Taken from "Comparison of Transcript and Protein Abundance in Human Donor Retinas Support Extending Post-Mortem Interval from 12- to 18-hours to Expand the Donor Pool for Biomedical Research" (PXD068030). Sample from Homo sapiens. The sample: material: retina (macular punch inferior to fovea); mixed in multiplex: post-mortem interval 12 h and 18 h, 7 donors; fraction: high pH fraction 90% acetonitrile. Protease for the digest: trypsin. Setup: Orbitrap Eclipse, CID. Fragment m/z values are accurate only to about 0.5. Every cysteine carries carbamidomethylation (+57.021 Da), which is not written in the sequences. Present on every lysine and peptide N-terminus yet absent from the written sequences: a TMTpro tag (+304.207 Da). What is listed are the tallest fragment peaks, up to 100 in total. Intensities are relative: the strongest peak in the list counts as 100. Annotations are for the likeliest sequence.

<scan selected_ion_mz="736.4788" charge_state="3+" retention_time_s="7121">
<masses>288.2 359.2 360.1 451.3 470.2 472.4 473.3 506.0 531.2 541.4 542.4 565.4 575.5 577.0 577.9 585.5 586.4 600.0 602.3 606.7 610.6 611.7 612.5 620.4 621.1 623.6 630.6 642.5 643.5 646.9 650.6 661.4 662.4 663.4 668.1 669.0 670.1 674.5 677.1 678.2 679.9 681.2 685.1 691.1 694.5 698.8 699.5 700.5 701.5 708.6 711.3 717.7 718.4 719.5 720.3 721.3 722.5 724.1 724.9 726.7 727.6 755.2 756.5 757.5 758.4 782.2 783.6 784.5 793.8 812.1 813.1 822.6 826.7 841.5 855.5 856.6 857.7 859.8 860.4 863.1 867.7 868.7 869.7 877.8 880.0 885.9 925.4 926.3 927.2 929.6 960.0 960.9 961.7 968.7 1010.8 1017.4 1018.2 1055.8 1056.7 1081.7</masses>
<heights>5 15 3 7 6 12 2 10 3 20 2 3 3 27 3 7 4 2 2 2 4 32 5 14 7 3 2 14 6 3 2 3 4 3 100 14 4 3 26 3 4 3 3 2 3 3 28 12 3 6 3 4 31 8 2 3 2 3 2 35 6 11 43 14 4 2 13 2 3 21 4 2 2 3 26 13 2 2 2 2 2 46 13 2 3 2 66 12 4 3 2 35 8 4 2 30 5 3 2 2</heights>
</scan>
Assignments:
288.2 y2+
359.2 y3+
472.4 y4+
585.5 y5+
642.5 y6+
699.5 y7+
756.5 y8+
855.5 y9+
968.7 y10+
1055.8 y11+
826.7 b5+
1010.8 b7+
506.0 b7++
1081.7 b8+
541.4 b8++
577.0 b9++
620.4 b10++
677.1 b11++
726.7 b12++
755.2 b13++
783.6 b14++
812.1 b15++
868.7 b16++
925.4 b17++
960.9 b18++
1017.4 b19++
611.7 b10-H2O++
668.1 b11-H2O++
360.1 y3+ isotope
473.3 y4+ isotope
643.5 y6+ isotope
700.5 y7+ isotope
757.5 y8+ isotope
856.6 y9+ isotope
1056.7 y11+ isotope
Rank 1: VVPILLAAASLVGGGLIALR 90%
Error: +2.0 ppm
Share of listed intensity explained: 72%
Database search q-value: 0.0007
Protein match: Synaptic vesicle glycoprotein 2B (SV2B, Q7L1I2)
Location: 654-673
Taxon: Homo sapiens